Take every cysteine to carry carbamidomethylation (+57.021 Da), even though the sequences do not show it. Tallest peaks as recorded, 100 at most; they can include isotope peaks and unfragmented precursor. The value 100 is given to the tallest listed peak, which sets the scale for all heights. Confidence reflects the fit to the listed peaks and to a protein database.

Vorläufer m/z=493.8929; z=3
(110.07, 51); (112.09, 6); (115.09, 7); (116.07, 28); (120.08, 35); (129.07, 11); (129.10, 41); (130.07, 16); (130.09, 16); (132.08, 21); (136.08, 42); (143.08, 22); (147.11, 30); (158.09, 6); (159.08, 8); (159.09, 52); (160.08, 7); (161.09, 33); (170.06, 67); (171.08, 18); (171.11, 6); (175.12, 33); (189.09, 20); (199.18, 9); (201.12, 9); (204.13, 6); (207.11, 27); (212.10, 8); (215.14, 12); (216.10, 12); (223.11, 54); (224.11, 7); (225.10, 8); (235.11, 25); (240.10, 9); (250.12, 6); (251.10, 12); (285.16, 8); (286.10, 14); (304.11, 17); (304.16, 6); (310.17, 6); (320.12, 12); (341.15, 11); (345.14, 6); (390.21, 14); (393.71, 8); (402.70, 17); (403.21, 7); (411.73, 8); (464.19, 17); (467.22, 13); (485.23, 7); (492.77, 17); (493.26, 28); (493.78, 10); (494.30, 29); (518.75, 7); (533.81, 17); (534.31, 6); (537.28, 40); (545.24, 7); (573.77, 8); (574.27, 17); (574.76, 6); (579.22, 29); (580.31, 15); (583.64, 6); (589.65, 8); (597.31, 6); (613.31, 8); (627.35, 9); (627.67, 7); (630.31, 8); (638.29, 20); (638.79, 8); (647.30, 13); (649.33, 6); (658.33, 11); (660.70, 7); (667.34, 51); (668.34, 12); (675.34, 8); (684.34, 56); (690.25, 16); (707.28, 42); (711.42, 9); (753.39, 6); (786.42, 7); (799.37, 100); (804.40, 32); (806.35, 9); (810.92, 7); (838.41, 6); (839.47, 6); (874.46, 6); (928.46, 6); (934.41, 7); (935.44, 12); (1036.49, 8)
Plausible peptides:
* WEQTMHSIYER (firm, 99%)
Chemical formula: C65H94N18O20S
Error: -3.0 ppm
Explained intensity: 25%
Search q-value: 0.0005
Measured neutral mass: 1478.657 Da
Residues the ladder does not order: E2-Q3, I8-Y9
Peak annotations: 110.07 is immonium H; 112.09 is immonium R-17; 136.08 is immonium Y; 158.09 is y1-17; 159.09 is immonium W; 175.12 is y1; 304.16 is y2; 402.70 is y6^2; 403.21 is y6^2 M+1; 518.75 is y8^2; 545.24 is b4; 573.77 is y9-18^2; 574.27 is y9-17^2; 580.31 is y4; 638.29 is y10-18^2; 638.79 is y10-18^2 M+1; 647.30 is y10^2; 649.33 is y5-18; 667.34 is y5; 668.34 is y5 M+1; 804.40 is y6; 935.44 is y7; 1036.49 is y8

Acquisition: The study covers Homo sapiens and Mus musculus. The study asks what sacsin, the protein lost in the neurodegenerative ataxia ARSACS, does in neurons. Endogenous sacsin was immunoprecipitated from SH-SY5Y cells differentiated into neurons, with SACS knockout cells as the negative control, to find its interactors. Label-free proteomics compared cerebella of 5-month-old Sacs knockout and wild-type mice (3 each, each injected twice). Conditions of this sample: strain: C57BL/6; material: cerebellum; genotype: wild type; extract: whole tissue lysate (8 M urea); method: Orbitrap Exploris 480. Cleaved with trypsin. The technique used to fragment the peptides was HCD.